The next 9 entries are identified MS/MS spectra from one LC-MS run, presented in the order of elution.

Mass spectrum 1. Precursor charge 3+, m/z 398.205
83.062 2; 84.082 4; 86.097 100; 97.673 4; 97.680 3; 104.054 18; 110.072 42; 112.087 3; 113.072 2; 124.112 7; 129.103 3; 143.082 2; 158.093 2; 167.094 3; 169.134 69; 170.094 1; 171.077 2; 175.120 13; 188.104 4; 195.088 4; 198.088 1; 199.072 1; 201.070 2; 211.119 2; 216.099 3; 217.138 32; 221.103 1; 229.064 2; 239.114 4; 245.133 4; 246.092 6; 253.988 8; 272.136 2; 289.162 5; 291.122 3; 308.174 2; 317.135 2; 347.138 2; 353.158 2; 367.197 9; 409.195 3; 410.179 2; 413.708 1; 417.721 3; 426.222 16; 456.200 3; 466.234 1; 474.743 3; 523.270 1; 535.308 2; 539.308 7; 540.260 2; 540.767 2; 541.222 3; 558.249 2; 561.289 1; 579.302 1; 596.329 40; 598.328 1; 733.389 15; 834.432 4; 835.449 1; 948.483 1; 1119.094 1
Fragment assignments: {"immonium L/I": 86.097, "immonium M": 104.054, "immonium H": 110.072, "immonium R-NH3": 112.087, "y1-NH3+": 158.093, "int. HG-CO": 167.094, "y1+": 175.120, "int. NT-CO": 188.104, "int. HG": 195.088, "int. NT-H2O": 198.088, "int. TH-CO": 211.119, "int. NT": 216.099, "a2+": 217.138, "int. TH-H2O": 221.103, "int. TH": 239.114, "b2+": 245.133, "int. MN": 246.092, "y2-NH3+": 272.136, "y2+": 289.162, "int. HGI": 308.174, "int. MNT": 347.138, "int. NTH": 353.158, "y6++": 367.197, "y3-NH3+": 409.195, "int. NTHG": 410.179, "y7++": 417.721, "y3+": 426.222, "y8-NH3++": 466.234, "y8++": 474.743, "y4+": 539.308, "y9++": 540.260, "y5-NH3+": 579.302, "y5+": 596.329, "y6+": 733.389, "y7+": 834.432, "y8+": 948.483}
Match: LMNTHGIHNR
Estimated confidence: secure, 99%
Chemical formula: C49H81N19O14S

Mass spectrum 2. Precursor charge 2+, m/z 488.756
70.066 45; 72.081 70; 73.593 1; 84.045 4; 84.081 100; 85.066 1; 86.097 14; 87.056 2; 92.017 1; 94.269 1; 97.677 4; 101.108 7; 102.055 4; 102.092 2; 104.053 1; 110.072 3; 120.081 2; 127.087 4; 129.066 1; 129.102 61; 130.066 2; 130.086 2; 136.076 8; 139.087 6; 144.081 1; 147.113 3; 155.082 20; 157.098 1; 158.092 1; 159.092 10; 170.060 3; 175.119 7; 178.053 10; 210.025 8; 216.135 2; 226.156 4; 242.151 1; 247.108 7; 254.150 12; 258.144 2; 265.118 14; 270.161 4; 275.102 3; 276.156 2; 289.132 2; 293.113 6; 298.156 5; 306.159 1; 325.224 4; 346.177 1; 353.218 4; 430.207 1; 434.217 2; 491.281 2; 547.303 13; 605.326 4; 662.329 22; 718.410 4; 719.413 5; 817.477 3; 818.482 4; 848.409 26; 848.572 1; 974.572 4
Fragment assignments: {"immonium Q-NH3": 84.045, "immonium K-NH3": 84.081, "immonium L/I": 86.097, "a1+": 101.108, "immonium M": 104.053, "y1-NH3+": 158.092, "immonium W": 159.092, "y1+": 175.119, "y2-NH3+": 289.132, "b2-NH3+": 298.156, "y2+": 306.159, "b3+": 430.207, "y3+": 434.217, "y4+": 547.303, "y5+": 662.329, "y6+": 848.409}
Match: KWDLQMR
Estimated confidence: secure, 99%
Chemical formula: C43H69N13O11S
Likely also present: EYVPGVVLNSKEK, charge 3, m/z 487.94; its peaks: y1+ 147.113, y2+ 276.156, b2+ 293.113, y4+ 491.281, y5+ 605.326, y6+ 718.410, y7+ 817.477

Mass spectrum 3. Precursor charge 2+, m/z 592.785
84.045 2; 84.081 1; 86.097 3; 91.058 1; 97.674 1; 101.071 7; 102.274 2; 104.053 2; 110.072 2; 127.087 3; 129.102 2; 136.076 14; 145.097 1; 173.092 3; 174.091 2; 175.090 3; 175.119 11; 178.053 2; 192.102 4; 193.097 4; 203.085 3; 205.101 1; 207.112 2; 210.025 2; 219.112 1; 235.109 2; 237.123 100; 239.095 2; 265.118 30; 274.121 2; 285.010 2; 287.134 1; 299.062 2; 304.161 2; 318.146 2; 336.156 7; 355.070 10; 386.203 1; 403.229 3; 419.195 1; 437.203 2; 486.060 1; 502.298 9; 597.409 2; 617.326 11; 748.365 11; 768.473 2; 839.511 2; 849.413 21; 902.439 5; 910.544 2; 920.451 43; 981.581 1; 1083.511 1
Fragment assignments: {"immonium E-H2O": 84.045, "immonium M": 104.053, "immonium Y": 136.076, "int. AT-CO": 145.097, "int. AT": 173.092, "y1+": 175.119, "int. YA-CO": 207.112, "int. YA": 235.109, "a2+": 237.123, "b2+": 265.118, "y2-NH3+": 287.134, "y2+": 304.161, "b3-H2O+": 318.146, "b3+": 336.156, "y3-NH3+": 386.203, "y3+": 403.229, "b4-H2O+": 419.195, "b4+": 437.203, "y4+": 502.298, "y5+": 617.326, "y6+": 748.365, "y7+": 849.413, "y8-H2O+": 902.439, "y8+": 920.451, "y9+": 1083.511}
Match: TYATMDVVER
Estimated confidence: secure, 99%
Chemical formula: C50H81N13O18S

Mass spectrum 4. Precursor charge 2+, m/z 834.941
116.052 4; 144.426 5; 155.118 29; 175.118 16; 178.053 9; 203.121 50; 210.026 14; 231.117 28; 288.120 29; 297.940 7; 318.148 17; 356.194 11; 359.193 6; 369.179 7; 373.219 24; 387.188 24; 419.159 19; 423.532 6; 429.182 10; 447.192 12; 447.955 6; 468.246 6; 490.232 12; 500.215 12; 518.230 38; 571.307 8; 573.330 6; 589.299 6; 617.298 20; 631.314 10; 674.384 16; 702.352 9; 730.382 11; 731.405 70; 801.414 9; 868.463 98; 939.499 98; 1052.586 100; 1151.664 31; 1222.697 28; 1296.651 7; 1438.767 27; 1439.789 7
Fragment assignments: {"y1+": 175.118, "a2+": 203.121, "b2+": 231.117, "int. SEA": 288.120, "b3+": 318.148, "y3-NH3+": 356.194, "int. GTSL": 359.193, "y3+": 373.219, "int. SEAV": 387.188, "int. MSEA": 419.159, "b4-H2O+": 429.182, "b4+": 447.192, "a5+": 490.232, "b5-H2O+": 500.215, "b5+": 518.230, "y5+": 573.330, "a6+": 589.299, "b6+": 617.298, "y6+": 674.384, "b7+": 730.382, "y7+": 731.405, "b8+": 801.414, "y8+": 868.463, "y9+": 939.499, "y10+": 1052.586, "y11+": 1151.664, "y12+": 1222.697, "b13+": 1296.651, "y14+": 1438.767}
Match: VMSEAVLAHGTSLPTR
Estimated confidence: secure, 99%
Chemical formula: C71H121N21O23S

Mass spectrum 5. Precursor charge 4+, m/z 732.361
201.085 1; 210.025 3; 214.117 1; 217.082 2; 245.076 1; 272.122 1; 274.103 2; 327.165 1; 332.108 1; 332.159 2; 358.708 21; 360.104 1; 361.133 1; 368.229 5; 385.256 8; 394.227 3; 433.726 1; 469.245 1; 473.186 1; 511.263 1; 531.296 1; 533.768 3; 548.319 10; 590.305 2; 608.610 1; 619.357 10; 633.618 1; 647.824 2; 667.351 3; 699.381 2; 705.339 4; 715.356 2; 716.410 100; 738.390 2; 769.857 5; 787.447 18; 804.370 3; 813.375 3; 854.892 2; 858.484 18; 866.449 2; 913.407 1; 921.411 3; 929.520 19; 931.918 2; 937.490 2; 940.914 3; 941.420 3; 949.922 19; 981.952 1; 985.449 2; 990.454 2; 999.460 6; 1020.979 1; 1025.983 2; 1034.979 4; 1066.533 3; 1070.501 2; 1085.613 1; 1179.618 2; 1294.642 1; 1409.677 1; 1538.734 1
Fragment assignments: {"int. AE": 201.085, "int. AAA": 214.117, "int. ES": 217.082, "int. DE": 245.076, "int. DGV": 272.122, "int. TDG": 274.103, "int. DES": 332.108, "int. PAY": 332.159, "y6++": 358.708, "int. DDE": 360.104, "y3-NH3+": 368.229, "y3+": 385.256, "y7++": 394.227, "b9++": 433.726, "b10++": 469.245, "int. ELDD": 473.186, "b5+": 511.263, "y4-NH3+": 531.296, "b11++": 533.768, "y4+": 548.319, "b12++": 590.305, "y5+": 619.357, "b19+++": 633.618, "b13++": 647.824, "b7+": 667.351, "y6-NH3+": 699.381, "b14++": 705.339, "y6+": 716.410, "b8+": 738.390, "b15++": 769.857, "y7+": 787.447, "b16-H2O++": 804.370, "b16++": 813.375, "b17-H2O++": 854.892, "y8+": 858.484, "b9+": 866.449, "b18++": 921.411, "y9+": 929.520, "b10+": 937.490, "b19-H2O++": 940.914, "b19-H2O++ iso1": 941.420, "b19++": 949.922, "b20-H2O++": 990.454, "b20++": 999.460, "b21++": 1034.979, "b11+": 1066.533, "b22++": 1070.501, "y11+": 1085.613, "b12+": 1179.618, "b13+": 1294.642, "b14+": 1409.677}
Match: STKGHGVAQAELDDESTDGVAAAPAYPLR
Estimated confidence: secure, 99%
Chemical formula: C124H196N36O46

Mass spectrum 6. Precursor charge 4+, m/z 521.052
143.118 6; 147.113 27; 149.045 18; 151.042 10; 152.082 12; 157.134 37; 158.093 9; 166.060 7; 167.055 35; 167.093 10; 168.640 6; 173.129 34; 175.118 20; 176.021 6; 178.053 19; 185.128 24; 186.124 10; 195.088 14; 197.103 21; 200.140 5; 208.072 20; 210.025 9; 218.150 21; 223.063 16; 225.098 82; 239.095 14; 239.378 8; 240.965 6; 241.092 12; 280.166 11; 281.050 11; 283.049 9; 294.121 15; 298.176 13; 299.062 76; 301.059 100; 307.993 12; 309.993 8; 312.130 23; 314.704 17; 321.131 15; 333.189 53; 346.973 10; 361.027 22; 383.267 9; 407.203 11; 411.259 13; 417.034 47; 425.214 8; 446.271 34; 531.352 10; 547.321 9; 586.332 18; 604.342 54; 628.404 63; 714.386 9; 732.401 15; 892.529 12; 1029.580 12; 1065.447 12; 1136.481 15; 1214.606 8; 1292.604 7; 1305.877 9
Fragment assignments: {"y1+": 147.113, "a2+": 197.103, "y2-H2O+": 200.140, "y2+": 218.150, "b2+": 225.098, "int. SLP-H2O": 280.166, "b3-H2O+": 294.121, "int. SLP": 298.176, "b3+": 312.130, "y6++": 314.704, "b4-H2O+": 407.203, "int. PSLI": 411.259, "b4+": 425.214, "y5+": 531.352, "y6+": 628.404, "b7-H2O+": 714.386, "b7+": 732.401}
Match: SHSLPPLRDSLLHPSLIAK
Estimated confidence: probable, 90%
Chemical formula: C94H157N27O26

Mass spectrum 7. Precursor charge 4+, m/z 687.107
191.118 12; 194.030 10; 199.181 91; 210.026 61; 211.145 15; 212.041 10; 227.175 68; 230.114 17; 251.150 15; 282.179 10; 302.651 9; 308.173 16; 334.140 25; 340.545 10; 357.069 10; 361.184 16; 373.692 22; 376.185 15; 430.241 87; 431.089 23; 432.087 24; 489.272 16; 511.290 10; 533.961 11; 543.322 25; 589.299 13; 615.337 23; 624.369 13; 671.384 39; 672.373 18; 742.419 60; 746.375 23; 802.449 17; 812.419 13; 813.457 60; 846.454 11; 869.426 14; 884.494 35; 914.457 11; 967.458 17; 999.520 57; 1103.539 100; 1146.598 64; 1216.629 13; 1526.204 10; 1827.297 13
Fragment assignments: {"b2+": 251.150, "b5++": 308.173, "b6++": 373.692, "b5+": 615.337, "b6+": 746.375, "y9+": 869.426, "y11+": 1103.539, "y12+": 1216.629}
Match: HLHVQMVSSPLATQIPHGAGAGYAFR
Estimated confidence: probable, 90%
Chemical formula: C123H189N37O33S
Likely also present: LLFDAAAQLPASR, charge 2, m/z 686.88; its peaks: b2+ 227.175, y4+ 430.241, b4+ 489.272, y5+ 543.322, y6+ 671.384, y7+ 742.419, y8+ 813.457, y9+ 884.494, y10+ 999.520, y11+ 1146.598

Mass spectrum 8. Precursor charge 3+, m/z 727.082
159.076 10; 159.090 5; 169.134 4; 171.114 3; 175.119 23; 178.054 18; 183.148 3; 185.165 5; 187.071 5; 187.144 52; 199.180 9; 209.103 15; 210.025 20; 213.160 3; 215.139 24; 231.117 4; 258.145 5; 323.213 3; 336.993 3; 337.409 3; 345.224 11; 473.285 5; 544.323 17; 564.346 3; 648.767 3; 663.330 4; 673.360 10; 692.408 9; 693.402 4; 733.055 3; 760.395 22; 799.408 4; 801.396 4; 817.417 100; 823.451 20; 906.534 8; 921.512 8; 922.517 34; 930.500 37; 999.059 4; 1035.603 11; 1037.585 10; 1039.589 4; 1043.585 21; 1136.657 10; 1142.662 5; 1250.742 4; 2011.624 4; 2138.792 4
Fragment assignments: {"int. LG": 171.114, "y1+": 175.119, "int. VI-CO": 185.165, "a2+": 187.144, "int. VI": 213.160, "b2+": 215.139, "int. MV": 231.117, "int. LGS": 258.145, "y3+": 345.224, "y4+": 473.285, "y5+": 544.323, "y6+": 673.360, "y20+++": 693.402, "y7+": 760.395, "y8-H2O+": 799.408, "y8+": 817.417, "b9+": 906.534, "y9+": 930.500, "b10+": 1037.585, "y20++": 1039.589, "y10+": 1043.585, "b11+": 1136.657, "y11+": 1142.662}
Match: TLPPKQLGAMVILGSEAQGLR
Estimated confidence: secure, 99%
Chemical formula: C96H167N27O28S

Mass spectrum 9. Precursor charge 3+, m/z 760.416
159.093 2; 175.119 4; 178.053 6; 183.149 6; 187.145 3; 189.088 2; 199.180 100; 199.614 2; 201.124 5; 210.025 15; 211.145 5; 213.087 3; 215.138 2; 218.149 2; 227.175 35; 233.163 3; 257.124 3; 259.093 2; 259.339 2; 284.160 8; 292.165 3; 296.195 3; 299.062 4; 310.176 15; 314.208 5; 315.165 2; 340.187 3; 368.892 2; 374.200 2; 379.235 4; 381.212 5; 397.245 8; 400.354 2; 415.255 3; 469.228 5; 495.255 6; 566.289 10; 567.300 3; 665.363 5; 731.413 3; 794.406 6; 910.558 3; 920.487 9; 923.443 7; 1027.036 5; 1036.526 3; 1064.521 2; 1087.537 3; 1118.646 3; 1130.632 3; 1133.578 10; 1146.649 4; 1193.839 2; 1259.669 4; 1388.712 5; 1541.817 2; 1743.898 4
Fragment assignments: {"int. PL-CO": 183.149, "int. TI-CO": 187.145, "int. ST": 189.088, "a2+": 199.180, "int. IS": 201.124, "int. PL": 211.145, "int. TI": 215.138, "b2+": 227.175, "int. ANA": 257.124, "int. EE": 259.093, "y2-H2O+": 292.165, "b3-H2O+": 296.195, "y2+": 310.176, "b3+": 314.208, "int. PLE": 340.187, "y3+": 381.212, "b4-H2O+": 397.245, "b4+": 415.255, "int. PLEE": 469.228, "y4+": 495.255, "y5+": 566.289, "y10++": 567.300, "y6+": 665.363, "y7+": 794.406, "y8+": 923.443, "y18++": 1027.036, "y9+": 1036.526, "y10+": 1133.578, "b10+": 1146.649}
Match: IISTIVDRTFPLEEVANAYK
Estimated confidence: secure, 99%
Chemical formula: C104H167N25O32

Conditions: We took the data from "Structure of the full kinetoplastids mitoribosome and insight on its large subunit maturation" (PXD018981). The study's record names Leishmania tarentolae and Trypanosoma cruzi cruzi. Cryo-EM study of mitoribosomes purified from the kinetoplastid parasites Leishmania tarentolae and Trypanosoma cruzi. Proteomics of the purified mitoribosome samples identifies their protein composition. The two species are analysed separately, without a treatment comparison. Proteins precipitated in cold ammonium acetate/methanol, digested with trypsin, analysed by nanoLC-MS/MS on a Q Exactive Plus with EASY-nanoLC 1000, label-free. Peptides were produced with trypsin as the protease. For these spectra the fragmentation method was HCD.